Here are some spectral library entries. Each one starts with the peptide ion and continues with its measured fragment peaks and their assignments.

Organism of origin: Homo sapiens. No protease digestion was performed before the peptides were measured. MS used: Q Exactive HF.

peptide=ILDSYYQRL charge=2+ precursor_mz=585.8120
{83.68, 1} {83.70, 1} {84.08, 4} {86.10, 100} [immonium L/I] {88.08, 1} {89.06, 1} {100.11, 1} {110.07, 2} {120.08, 2} {129.10, 5}
{130.76, 1} {130.77, 4} {130.78, 2} {132.10, 1} [y1] {133.09, 1} {136.08, 4} [immonium Y] {166.09, 1} {188.07, 2} {199.18, 48} [a2] {201.12, 1} [LD-CO internal]
{205.10, 1} {227.18, 15} [b2] {229.12, 3} [LD internal] {288.20, 3} [y2] {342.20, 4} [b3] {348.12, 1} {416.26, 3} [y3] {523.08, 1} {579.33, 16} [y4] {742.39, 11} [y5]
{813.35, 1} {829.42, 35} [y6] {831.36, 5} {926.44, 3} [y7-H2O] {927.43, 4} [y7-NH3] {944.45, 82} [y7] {1057.54, 18} [y8]
ID confidence: almost certain

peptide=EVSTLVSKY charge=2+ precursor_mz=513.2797
{72.08, 17} [immonium V] {83.67, 9} {83.68, 30} {84.02, 4} {84.08, 14} [immonium K-NH3] {86.10, 29} [immonium L/I] {93.16, 7} {102.06, 11} [a1] {105.03, 15} {105.17, 8}
{113.06, 8} {119.67, 4} {122.05, 4} {126.06, 5} {129.10, 71} {130.73, 7} {130.74, 9} {130.75, 29} {130.76, 14} {130.78, 4}
{136.08, 15} [immonium Y] {137.37, 5} {143.08, 11} {156.10, 5} {161.09, 14} [ST-CO internal] {165.06, 7} {169.12, 5} {171.08, 9} [ST-H2O internal] {182.08, 16} [y1] {183.11, 48}
{189.09, 6} [ST internal] {193.12, 7} {198.12, 11} [SK-H2O internal] {201.12, 100} [a2] {208.84, 7} {208.85, 8} {211.11, 14} [b2-H2O] {211.13, 5} {216.13, 56} [SK internal] {221.12, 5}
{223.02, 5} {229.12, 23} [b2] {239.13, 9} {284.16, 10} [STL-H2O internal] {287.05, 5} {298.14, 10} [b3-H2O] {302.17, 9} [STL internal] {310.18, 20} [y2] {315.15, 5} {315.20, 7} [VSK internal]
{334.80, 5} {363.17, 21} {381.18, 40} {397.21, 47} [y3] {399.19, 13} [b4-H2O] {401.24, 8} [VSTL internal] {448.26, 5} {476.25, 6} {494.26, 10} {496.28, 58} [y4]
{523.00, 11} {609.36, 31} [y5] {710.41, 10} [y6] {739.83, 7} {751.44, 7} {755.45, 6} {775.12, 6} {797.44, 39} [y7] {798.45, 21} {1053.82, 9}
ID confidence: almost certain

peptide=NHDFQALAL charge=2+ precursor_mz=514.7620
{72.08, 3} {74.10, 1} {83.68, 3} {83.68, 5} {84.05, 7} [immonium Q-NH3] {84.08, 2} {86.10, 100} [immonium L/I] {89.06, 2} {101.07, 2} [immonium Q] {120.08, 3} [immonium F]
{129.10, 3} {130.73, 1} {130.74, 2} {130.76, 6} {130.76, 1} {130.77, 2} {132.10, 28} [y1] {136.08, 1} {143.12, 2} {157.13, 9}
{159.09, 2} {185.13, 5} [y2-H2O] {187.14, 2} {200.14, 2} {201.12, 1} {203.14, 27} [y2] {219.14, 3} {228.13, 1} {252.11, 5} [b2] {349.13, 1} [b3-H2O]
{350.11, 1} [b3-NH3] {367.14, 5} [b3] {465.29, 2} {486.21, 1} {497.18, 1} [b4-NH3] {510.43, 1} {523.04, 2} {531.23, 4} {599.26, 1} {601.34, 1}
{625.24, 1} [b5-NH3] {627.25, 1} {642.26, 17} [b5] {685.31, 3} [a6] {696.28, 5} [b6-NH3] {713.30, 55} [b6] {809.36, 2} [b7-NH3] {826.38, 12} [b7] {897.42, 2} [b8] {1028.64, 4}
ID confidence: almost certain

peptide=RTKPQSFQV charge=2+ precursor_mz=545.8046
{82.99, 4} {83.68, 4} {83.70, 11} {83.70, 26} {83.71, 17} {84.05, 20} [immonium Q-NH3] {84.08, 100} [immonium K-NH3] {86.10, 23} {87.04, 6} {88.97, 4}
{91.39, 4} {93.15, 5} {93.81, 4} {95.45, 4} {101.07, 23} [immonium Q] {105.16, 4} {110.07, 19} {112.08, 5} {112.09, 5} [immonium R-NH3] {115.09, 14}
{118.09, 11} [y1] {119.65, 5} {120.08, 66} [immonium F] {129.10, 86} {130.76, 6} {130.77, 13} {130.78, 32} {130.79, 15} {136.08, 12} {147.08, 5}
{157.11, 6} {170.12, 8} {173.13, 6} {183.11, 11} {190.59, 5} {198.12, 6} {207.11, 29} {210.45, 6} {226.12, 27} {226.16, 9}
{228.13, 43} [y2-H2O] {229.12, 29} [y2-NH3] {235.11, 10} {243.24, 5} {246.15, 25} [y2] {258.16, 13} [b2] {260.71, 5} {276.14, 16} {294.44, 5} {304.84, 5}
{313.15, 8} [PQS internal] {363.17, 7} [QSF internal] {386.25, 34} [b3] {386.52, 5} {403.88, 5} {443.89, 6} {497.28, 28} {500.33, 7} {523.12, 10} {523.15, 8}
{528.05, 9} {543.58, 6} {583.37, 9} [a5] {611.36, 52} [b5] {680.38, 10} [b6-H2O] {698.39, 12} [b6] {705.35, 12} [y6] {817.47, 51} [a7] {845.46, 59} [b7] {856.88, 8}
ID confidence: almost certain

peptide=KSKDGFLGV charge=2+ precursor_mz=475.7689
{67.30, 6} {69.28, 4} {69.93, 5} {70.07, 14} {72.08, 49} [immonium V] {73.72, 4} {83.68, 4} {83.69, 12} {83.69, 13} {83.70, 45}
{84.08, 100} [immonium K-NH3] {86.10, 75} [immonium L/I] {93.15, 9} {101.72, 5} {108.79, 5} {115.09, 7} {117.72, 4} {118.09, 37} [y1] {120.08, 21} [immonium F] {129.00, 5}
{129.10, 83} {130.76, 5} {130.77, 24} {130.78, 45} {130.79, 23} {145.99, 6} {157.10, 6} [y2-H2O] {159.30, 7} {171.11, 8} {175.11, 90} [y2]
{210.08, 14} {216.13, 6} [b2] {222.49, 6} {226.44, 5} {288.19, 10} [y3] {320.12, 9} [DGF internal] {374.72, 11} {442.04, 7} {473.39, 7} {516.27, 6} [b5]
{523.14, 10} {533.31, 8} {544.97, 7} {720.37, 11} {822.43, 11} [y8] {963.29, 9}
ID confidence: almost certain